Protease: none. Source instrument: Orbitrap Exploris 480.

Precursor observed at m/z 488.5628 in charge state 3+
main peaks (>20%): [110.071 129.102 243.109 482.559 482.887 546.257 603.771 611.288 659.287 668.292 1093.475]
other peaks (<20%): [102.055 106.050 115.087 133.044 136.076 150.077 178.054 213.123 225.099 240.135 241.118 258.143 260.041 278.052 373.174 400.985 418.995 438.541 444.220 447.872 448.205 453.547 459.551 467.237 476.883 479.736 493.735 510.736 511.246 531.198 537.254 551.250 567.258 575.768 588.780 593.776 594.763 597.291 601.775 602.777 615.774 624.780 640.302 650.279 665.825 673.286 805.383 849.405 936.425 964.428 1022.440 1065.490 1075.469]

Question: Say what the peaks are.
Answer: [(106.05, "y1"), (243.11, "y2"), (531.20, "y5"), (510.74, "y9 2+"), (546.26, "y10 2+"), (603.77, "y11 2+"), (668.29, "y12 2+"), (258.14, "b2"), (373.17, "b3"), (575.77, "b10 2+"), (611.29, "b11 2+"), (225.10, "y2-H2O"), (537.25, "y10-H2O 2+"), (594.76, "y11-H2O 2+"), (659.29, "y12-H2O 2+"), (240.14, "b2-H2O"), (241.12, "b2-NH3"), (640.30, "b6-NH3"), (567.26, "b10-NH3 2+"), (602.78, "b11-NH3 2+"), (482.56, "p-H2O 3+"), (482.89, "p-NH3 3+"), (102.06, "immonium E"), (110.07, "immonium H"), (133.04, "immonium C(cam)"), (136.08, "immonium Y")]

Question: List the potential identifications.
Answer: KEDAGRYLC[+57.0215]GAHS - confident, 99%